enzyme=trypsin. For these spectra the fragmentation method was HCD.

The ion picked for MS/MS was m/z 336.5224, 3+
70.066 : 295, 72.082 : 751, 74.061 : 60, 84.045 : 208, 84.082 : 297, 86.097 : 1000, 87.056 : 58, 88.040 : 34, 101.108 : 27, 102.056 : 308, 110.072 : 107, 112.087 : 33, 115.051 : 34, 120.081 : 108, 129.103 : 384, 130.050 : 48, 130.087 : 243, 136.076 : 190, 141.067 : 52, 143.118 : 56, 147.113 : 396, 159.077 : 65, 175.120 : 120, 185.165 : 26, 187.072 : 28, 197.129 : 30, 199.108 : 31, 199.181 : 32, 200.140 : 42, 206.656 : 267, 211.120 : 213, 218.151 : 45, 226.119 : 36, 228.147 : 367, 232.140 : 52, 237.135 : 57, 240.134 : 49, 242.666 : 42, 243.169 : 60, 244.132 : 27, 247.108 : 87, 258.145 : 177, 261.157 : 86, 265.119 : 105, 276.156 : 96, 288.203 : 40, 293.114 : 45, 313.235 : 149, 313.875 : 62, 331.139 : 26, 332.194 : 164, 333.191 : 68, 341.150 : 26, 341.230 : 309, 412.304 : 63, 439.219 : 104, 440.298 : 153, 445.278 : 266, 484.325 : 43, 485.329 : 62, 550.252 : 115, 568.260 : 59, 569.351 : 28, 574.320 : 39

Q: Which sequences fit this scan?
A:
1. ARIVEYEK | firm, 99%

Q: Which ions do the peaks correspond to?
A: {"147.113": "y1", "74.061": "y1++", "276.156": "y2", "439.219": "y3", "568.260": "y4", "228.147": "b2", "341.230": "b3", "440.298": "b4", "129.103": "y1-H2O", "130.087": "y1-NH3", "258.145": "y2-H2O", "550.252": "y4-H2O", "211.120": "b2-NH3", "313.235": "a3", "412.304": "a4", "265.119": "int. EY-CO", "293.114": "int. EY", "72.082": "immonium V", "84.045": "immonium E-H2O", "84.082": "immonium K-NH3", "86.097": "immonium L/I", "101.108": "immonium K", "102.056": "immonium E", "112.087": "immonium R-NH3", "136.076": "immonium Y"}

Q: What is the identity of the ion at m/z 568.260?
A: The identity of the m/z 568.260 peak is y4: the last 4 residues (EYEK), charge 1+.

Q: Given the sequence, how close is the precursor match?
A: Calculated m/z: 336.5222; error: +0.6 ppm.